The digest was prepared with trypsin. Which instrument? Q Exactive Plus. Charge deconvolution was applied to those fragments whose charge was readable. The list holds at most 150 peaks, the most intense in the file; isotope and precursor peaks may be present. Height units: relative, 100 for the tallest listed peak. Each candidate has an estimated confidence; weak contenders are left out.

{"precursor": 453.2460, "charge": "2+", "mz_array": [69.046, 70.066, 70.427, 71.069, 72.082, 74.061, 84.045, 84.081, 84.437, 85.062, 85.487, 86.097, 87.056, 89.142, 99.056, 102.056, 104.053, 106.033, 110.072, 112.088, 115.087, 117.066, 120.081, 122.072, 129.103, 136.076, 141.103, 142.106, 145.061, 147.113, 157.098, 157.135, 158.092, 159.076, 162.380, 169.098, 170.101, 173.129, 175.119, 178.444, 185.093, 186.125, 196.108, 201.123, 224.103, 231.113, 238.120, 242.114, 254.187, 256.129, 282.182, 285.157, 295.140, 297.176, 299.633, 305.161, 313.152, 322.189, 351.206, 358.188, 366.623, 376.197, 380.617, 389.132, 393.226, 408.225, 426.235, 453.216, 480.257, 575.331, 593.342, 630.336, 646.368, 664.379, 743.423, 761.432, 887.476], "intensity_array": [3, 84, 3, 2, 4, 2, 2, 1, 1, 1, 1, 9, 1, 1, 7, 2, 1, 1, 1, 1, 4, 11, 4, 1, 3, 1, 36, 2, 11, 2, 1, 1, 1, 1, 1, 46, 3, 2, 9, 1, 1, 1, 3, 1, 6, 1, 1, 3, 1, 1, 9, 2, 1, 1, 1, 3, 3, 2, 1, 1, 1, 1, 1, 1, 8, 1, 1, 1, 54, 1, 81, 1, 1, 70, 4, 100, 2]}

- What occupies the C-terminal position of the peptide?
  R, that is, arginine.

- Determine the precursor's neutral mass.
  A neutral mass of 904.477 Da follows from (m/z − 1.00728) × 2.

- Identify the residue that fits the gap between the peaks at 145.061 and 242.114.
  gap=97.053; residue=proline (P); residue mass=97.053

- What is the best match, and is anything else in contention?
  1. GSPALSAFR: 99%

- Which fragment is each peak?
  70.066 is Imm-P, 71.069 is Imm-P 13C, 86.097 is Imm-L/I, 112.088 is Imm-R-NH3, 117.066 is a2, 120.081 is Imm-F, 141.103 is internal-PA-CO, 142.106 is internal-PA-CO 13C, 145.061 is b2, 157.098 is internal-SP-CO, 158.092 is y1-NH3, 159.076 is internal-SA, 169.098 is internal-PA, 170.101 is internal-PA 13C, 173.129 is internal-LS-CO, 175.119 is y1, 185.093 is internal-SP, 201.123 is internal-LS, 224.103 is b3-H2O, 238.120 is internal-SPA-H2O, 242.114 is b3, 256.129 is internal-SPA, 282.182 is internal-PAL, 285.157 is a4, 295.140 is b4-H2O, 297.176 is y5++, 305.161 is y2-NH3, 313.152 is b4, 322.189 is y2, 376.197 is y3-NH3, 393.226 is y3, 408.225 is b5-H2O, 426.235 is b5, 480.257 is y4, 575.331 is y5-H2O, 593.342 is y5, 646.368 is y6-H2O, 664.379 is y6, 743.423 is y7-H2O, 761.432 is y7

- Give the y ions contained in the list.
  y1, y2, y3, y4, y5, y6 and y7.

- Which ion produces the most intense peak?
  m/z 761.432 represents y7, namely the last 7 residues (PALSAFR), charge 1+.

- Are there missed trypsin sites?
  Missed cleavages: none.

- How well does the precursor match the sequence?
  Against the calculated m/z of 453.2456, the error is +0.9 ppm.